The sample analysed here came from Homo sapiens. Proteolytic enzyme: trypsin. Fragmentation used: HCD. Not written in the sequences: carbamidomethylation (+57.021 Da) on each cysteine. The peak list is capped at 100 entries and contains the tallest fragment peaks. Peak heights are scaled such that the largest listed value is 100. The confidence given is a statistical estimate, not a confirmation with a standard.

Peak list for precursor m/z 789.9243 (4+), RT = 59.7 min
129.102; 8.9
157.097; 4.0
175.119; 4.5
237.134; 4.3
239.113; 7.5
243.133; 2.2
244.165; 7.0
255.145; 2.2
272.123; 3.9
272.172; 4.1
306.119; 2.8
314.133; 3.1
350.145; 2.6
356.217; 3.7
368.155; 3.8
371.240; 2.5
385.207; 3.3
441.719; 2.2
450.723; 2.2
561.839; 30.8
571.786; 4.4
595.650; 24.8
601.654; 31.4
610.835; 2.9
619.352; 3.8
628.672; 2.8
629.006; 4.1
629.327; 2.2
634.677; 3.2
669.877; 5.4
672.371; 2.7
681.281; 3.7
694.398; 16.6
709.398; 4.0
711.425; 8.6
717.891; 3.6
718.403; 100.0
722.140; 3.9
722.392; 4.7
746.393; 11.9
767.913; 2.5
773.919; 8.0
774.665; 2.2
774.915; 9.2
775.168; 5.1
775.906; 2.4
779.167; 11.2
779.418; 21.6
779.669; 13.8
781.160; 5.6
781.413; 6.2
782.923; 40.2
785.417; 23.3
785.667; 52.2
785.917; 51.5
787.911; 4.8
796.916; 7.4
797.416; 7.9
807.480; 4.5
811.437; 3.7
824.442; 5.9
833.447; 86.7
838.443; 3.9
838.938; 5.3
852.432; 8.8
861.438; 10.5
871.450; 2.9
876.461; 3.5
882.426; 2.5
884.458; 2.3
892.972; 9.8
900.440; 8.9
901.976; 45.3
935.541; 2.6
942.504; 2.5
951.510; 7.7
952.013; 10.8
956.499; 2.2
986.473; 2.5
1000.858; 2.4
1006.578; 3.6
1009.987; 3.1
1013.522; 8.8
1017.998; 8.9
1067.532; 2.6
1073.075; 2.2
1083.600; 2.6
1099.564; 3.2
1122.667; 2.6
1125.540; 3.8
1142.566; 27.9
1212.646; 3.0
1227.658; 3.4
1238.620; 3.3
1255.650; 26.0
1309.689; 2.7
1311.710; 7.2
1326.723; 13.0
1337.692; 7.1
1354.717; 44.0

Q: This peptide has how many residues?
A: It contains 27 residues.

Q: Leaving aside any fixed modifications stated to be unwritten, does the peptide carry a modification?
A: Yes: carbamylation on the N-terminus.

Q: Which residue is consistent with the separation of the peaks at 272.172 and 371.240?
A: Observed 99.068, residue mass 99.068, matched to valine (V).

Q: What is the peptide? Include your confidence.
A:
1. (carb)-LDLERETIELVHTEPTDVAQLPSRVPR (0.99)

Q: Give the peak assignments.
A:
129.102  a1+
157.097  b1+
175.119  y1+
237.134  VH internal
239.113  HT internal
243.133  LE internal
255.145  y2-NH3+
272.123  b2+
272.172  y2+
314.133  PTD internal
350.145  HTE-H2O internal
356.217  y6++
368.155  HTE internal
371.240  y3+
385.207  b3+
441.719  b7-H2O++
450.723  b7++
561.839  y10++
571.786  b9++
601.654  y16+++
610.835  y11-NH3++
619.352  y11++
634.677  y17+++
669.877  y12++
672.371  y18+++
694.398  y6-NH3+
709.398  y13-H2O++
711.425  y6+
718.403  y13++
722.140  y25++++
722.392  y25++++ 13C
746.393  b12++
773.919  y14-H2O++
782.923  y14++
785.417  p-H2O++++
785.667  p-NH3++++
785.917  p-NH3++++ 13C
787.911  b13-H2O++
796.916  b13++
797.416  b13++ 13C
807.480  y7-NH3+
824.442  y15-H2O++
833.447  y15++
852.432  b14-H2O++
861.438  b14++
882.426  b7-H2O+
892.972  y16-H2O++
900.440  b7+
901.976  y16++
935.541  y8-NH3+
942.504  y17-H2O++
951.510  y17++
952.013  y17++ 13C
1000.858  y26+++
1006.578  y9-NH3+
1013.522  b8+
1017.998  b17++
1067.532  b18++
1122.667  y10+
1125.540  b9-NH3+
1142.566  b9+
1227.658  a10+
1238.620  b10-NH3+
1255.650  b10+
1326.723  a11+
1337.692  b11-NH3+
1354.717  b11+